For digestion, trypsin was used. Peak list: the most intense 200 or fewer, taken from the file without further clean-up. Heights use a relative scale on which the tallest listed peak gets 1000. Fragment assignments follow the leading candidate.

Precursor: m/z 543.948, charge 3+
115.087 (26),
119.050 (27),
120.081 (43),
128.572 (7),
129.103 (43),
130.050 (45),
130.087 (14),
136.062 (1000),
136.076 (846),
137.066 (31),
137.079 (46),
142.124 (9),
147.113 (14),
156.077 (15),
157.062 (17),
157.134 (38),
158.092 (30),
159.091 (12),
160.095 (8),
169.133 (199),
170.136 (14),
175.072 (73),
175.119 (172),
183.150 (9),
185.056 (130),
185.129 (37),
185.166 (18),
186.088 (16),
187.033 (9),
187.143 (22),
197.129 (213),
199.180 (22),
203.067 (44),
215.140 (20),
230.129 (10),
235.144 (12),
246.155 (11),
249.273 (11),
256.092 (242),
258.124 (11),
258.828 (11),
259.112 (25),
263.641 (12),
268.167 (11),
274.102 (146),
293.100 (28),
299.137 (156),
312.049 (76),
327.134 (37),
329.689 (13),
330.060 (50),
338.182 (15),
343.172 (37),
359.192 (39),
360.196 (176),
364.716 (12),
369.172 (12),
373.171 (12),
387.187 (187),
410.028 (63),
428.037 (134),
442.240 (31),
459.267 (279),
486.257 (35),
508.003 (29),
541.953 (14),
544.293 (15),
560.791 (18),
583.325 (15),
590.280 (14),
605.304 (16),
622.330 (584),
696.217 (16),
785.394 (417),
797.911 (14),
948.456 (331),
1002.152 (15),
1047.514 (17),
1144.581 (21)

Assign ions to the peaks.
* 175.119 = y1 +R
* 246.155 = y2 +A
* 360.196 = y3 +N
* 459.267 = y4 +V
* 622.330 = y5 +Y
* 785.394 = y6 +Y
* 948.456 = y7 +Y
* 1047.514 = y8 +V
* 1144.581 = y9 +P
* 203.067 = b2 +DS
* 274.102 = b3 +A
* 387.187 = b4 +I
* 486.257 = b5 +V
* 158.092 = y1-NH3
* 343.172 = y3-NH3
* 442.240 = y4-NH3
* 605.304 = y5-NH3
* 185.056 = b2-H2O
* 256.092 = b3-H2O
* 369.172 = b4-H2O
* 175.072 = a2
* 359.192 = a4
* 157.134 = int. AI-CO
* 169.133 = int. VP-CO
* 185.129 = int. AI
* 186.088 = int. NA
* 197.129 = int. VP
* 299.137 = int. YY-CO
* 327.134 = int. YY
* 136.076 = Imm-Y
* 137.079 = Imm-Y iso1
* 170.136 = int. VP-CO iso1

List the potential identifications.
DSAIVPVYYYVNAR (99%)

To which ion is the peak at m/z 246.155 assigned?
m/z 246.155 is y2: the last 2 residues (AR), charge 1+.